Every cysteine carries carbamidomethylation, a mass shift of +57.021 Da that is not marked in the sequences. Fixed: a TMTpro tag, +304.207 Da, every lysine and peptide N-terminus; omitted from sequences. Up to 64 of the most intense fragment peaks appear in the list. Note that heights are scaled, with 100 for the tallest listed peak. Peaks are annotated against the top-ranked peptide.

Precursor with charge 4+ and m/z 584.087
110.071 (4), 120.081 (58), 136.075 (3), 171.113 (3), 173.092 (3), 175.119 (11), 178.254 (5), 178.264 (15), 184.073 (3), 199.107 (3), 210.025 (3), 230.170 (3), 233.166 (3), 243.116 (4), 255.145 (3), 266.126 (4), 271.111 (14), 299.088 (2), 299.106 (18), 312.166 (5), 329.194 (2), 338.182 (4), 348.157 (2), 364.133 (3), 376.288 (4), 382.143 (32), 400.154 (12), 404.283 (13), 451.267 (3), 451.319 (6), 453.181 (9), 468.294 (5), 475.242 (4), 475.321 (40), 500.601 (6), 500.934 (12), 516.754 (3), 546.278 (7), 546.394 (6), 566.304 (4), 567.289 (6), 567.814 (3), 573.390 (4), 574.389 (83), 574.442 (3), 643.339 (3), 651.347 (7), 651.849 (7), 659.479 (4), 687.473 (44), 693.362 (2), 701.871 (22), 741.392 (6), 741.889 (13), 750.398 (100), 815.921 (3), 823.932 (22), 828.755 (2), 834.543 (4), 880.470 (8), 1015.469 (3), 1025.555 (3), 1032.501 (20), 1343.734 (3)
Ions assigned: {"y1": 175.12, "y2": 338.18, "y3": 475.24, "y4": 546.28, "y9": 1032.50, "y9 2+": 516.75, "y11 2+": 651.35, "y12 2+": 701.87, "y13 2+": 750.40, "y13 3+": 500.60, "y14 2+": 823.93, "y15 2+": 880.47, "b1": 404.28, "b2": 475.32, "b3": 574.39, "b4": 687.47, "b5": 834.54, "y9-NH3": 1015.47, "y12-NH3 2+": 693.36, "y13-H2O 2+": 741.39, "y13-NH3 2+": 741.89, "a1": 376.29, "a3": 546.39, "a4": 659.48, "int(AV)": 171.11, "int(PT)": 199.11, "int(PTLR)": 468.29, "immonium H": 110.07, "immonium F": 120.08, "immonium Y": 136.08, "y11 2+ isotope": 651.85}
Plausible peptides:
- VAVLFPTLRPGGFQAHYR, probability 99%
Mods: only the fixed ones
Formula: C104[13C]7H170N28[15N]2O25
Intensity explained: 72%
From protein: Sequestosome-1 (Sqstm1, Q64337)
Observed mass: 2332.319 Da
Order not shown by the fragments: L8-R9, P10-Q14

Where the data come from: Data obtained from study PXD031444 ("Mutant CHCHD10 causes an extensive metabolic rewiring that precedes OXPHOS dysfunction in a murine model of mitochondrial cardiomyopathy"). The sample was taken from Mus musculus. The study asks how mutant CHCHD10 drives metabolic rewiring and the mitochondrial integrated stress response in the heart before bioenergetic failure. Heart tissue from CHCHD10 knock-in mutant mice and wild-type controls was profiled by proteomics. Conditions of this sample: material: heart. The proteins were cleaved with trypsin. Tandem mass spectra were obtained on Orbitrap Fusion Lumos by means of HCD fragmentation.